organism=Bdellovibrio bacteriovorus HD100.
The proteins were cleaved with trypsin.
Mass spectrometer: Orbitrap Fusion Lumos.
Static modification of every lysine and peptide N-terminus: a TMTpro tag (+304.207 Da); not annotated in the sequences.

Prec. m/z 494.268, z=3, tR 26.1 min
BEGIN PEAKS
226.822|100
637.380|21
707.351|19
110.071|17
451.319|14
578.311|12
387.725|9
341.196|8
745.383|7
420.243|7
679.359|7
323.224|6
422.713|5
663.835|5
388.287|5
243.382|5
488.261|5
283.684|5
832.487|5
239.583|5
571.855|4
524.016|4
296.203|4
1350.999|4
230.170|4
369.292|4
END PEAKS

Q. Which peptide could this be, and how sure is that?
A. DSAEHGEK, 0.99

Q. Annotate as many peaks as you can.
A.
110.071,imm(H)
387.725,y4²⁺
420.243,b1
422.713,b5²⁺
451.319,y1
488.261,prec-H2O³⁺
578.311,b3
637.380,y3
679.359,a4
707.351,b4

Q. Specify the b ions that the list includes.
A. b1, b3, b4 and b5.

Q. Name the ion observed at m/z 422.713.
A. Peak m/z 422.713 -> b5²⁺: the first 5 residues (DSAEH), charge 2+.

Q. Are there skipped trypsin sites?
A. No.

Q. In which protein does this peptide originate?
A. Methyl accepting chemotaxis protein (tsr, Q6MMZ7), residues 281 to 288.